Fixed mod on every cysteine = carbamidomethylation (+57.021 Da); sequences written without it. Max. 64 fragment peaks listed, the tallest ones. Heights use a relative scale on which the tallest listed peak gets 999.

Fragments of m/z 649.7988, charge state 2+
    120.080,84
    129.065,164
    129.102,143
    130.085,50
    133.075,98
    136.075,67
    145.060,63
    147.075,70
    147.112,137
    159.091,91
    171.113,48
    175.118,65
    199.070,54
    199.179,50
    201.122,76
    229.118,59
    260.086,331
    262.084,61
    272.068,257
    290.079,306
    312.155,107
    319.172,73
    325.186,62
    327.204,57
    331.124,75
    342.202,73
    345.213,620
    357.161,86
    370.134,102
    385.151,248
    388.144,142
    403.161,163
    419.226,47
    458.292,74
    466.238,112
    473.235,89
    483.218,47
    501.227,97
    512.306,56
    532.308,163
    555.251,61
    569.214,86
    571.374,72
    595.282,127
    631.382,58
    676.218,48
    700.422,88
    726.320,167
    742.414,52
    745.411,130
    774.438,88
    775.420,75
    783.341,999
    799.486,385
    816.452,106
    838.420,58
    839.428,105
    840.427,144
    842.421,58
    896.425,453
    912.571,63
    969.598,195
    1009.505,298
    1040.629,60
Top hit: ECLLGMEFSGR
ID confidence: 0.99
Modifications: only the fixed ones
Elemental formula: C54H87N15O18S2
Mass error: +2.7 ppm
Matched intensity: 40%
Cleavages seen: 8 of 10
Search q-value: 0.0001
Source protein: Fatty acid synthase (fasn-1, P91871)
Species: Caenorhabditis elegans
Peak annotations: 175.12 y1 | 319.17 y3 | 466.24 y4 | 595.28 y5 | 726.32 y6 | 783.34 y7 | 896.43 y8 | 1009.51 y9 | 290.08 b2 | 403.16 b3 | 272.07 b2-H2O | 385.15 b3-H2O | 555.25 b5-H2O | 262.08 a2 | 120.08 F immonium

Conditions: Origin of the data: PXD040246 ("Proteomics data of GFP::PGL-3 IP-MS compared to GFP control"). Sample species: Caenorhabditis elegans. Cleaved with trypsin. The mass spectrometer used was Orbitrap Exploris 480, with HCD as the fragmentation method.